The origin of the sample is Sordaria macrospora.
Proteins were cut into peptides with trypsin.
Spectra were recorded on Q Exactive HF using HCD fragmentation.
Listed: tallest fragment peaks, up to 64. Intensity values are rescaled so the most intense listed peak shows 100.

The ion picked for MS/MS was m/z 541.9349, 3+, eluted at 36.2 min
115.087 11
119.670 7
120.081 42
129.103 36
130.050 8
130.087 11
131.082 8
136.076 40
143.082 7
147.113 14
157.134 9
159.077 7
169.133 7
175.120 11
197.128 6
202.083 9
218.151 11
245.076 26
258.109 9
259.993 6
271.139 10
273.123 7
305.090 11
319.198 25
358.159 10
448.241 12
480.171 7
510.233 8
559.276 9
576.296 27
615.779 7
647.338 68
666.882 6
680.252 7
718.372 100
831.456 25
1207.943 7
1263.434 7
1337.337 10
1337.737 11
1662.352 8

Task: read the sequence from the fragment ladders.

The precursor has m/z 541.9349 and charge 3+, which gives a neutral mass of 1622.783 Da.

The y series goes from the C-terminus, and its starting value is water plus a proton (19.018):
y1 147.113: +128.095 = K
y2 218.151: +71.038 = A
y3 319.198: +101.047 = T
y4 448.241: +129.043 = E
y5 576.296: +128.055 = Q
y6 647.338: +71.042 = A
y7 718.372: +71.034 = A
y8 831.456: +113.084 = L/I
The whole peptide (MH+) lies 792.33 above the last y ion, matching a gap (residues unknown)

The b-ion series, read from the N-terminus, with a start of 1.007 (one proton):
b2 159.077: +158.070 = a gap (could be A + S, or G + T, in either order)
b3 273.123: +114.046 = N
b ion 680.252: +407.129 = a gap (residues unknown)

Given the precursor mass, the b ion at 680.252 and the y ion at 831.456 break bonds that are 113.09 apart: L/I

Combined: <158.070>N<407.129>LLAAQETAK. These steps give only the mass of each gap. Leu and Ile weigh the same, so both are written L.

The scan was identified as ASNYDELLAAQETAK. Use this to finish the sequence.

AS weighs 158.069, for the gap of 158.070.
YDE weighs 407.133, for the gap of 407.129.
Whole peptide: calculated 1622.779 Da, measured 1622.783.

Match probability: 99%
Ion assignments: int AA-CO = 115.087 | y1-H2O = 129.103 | y1-NH3 = 130.087 | a2 = 131.082 | immonium Y = 136.076 | int AA = 143.082 | y1 = 147.113 | b2 = 159.077 | int SN = 202.083 | y2 = 218.151 | int DE = 245.076 | int QE = 258.109 | int AAQ = 271.139 | b3 = 273.123 | y3 = 319.198 | int DEL = 358.159 | y4 = 448.241 | int SNYD = 480.171 | y5-NH3 = 559.276 | y5 = 576.296 | y6 = 647.338 | b6 = 680.252 | y7 = 718.372 | y8 = 831.456